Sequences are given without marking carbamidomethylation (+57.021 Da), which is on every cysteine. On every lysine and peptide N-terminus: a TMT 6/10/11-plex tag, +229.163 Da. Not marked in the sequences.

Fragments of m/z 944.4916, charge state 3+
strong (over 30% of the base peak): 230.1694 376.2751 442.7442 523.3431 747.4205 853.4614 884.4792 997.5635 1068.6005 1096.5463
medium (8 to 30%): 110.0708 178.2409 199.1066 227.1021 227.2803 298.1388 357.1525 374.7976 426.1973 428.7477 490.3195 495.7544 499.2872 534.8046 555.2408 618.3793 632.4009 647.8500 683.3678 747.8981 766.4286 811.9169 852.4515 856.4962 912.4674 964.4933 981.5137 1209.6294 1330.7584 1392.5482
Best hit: FLQEHLAPQ[+0.9840]AQEIDQSNEFK [95%]
Calculated mass: 2830.4543 Da; Precursor error: -0.5 ppm; Intensity explained: 85%; Bonds covered: 15 of 19; Order not fixed by the main ion series: F1-L2, P8-Q9, Q11-E12, N17-E18
Peak annotations:
| m/z | ion |
|---|---|
| 442.7442 | b5^2 |
| 747.4205 | b4 |
| 1068.6005 | b7 |
| 884.4792 | b5 |
| 997.5635 | b6 |
| 230.1694 | whole tag |
| 1096.5463 | y7 |
| 853.4614 | y5 |
| 376.2751 | y1 |
| 523.3431 | y2 |
| 534.8046 | b7^2 |
| 110.0708 | imm H |
| 499.2872 | b6^2 |
| 981.5137 | y6 |
| 298.1388 | internal APQ[+0.9840] |
| 766.4286 | y4 |
| 964.4933 | y6-17 |
| 618.3793 | b3 |
| 811.9169 | b12^2 |
| 490.3195 | b2 |
| 1209.6294 | y8 |
| 199.1066 | internal PQ[+0.9840]-28 |
| 683.3678 | b10^2 |
| 555.2408 | internal PQ[+0.9840]AQE |
| 647.8500 | b9^2 |
| 227.1021 | internal PQ[+0.9840] |
| 426.1973 | internal PQ[+0.9840]AQ |

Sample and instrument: The sample material stems from Felis catus. Sample conditions: material: kidney cortex. Cleaved with trypsin. The instrument in this experiment was Orbitrap Fusion Lumos.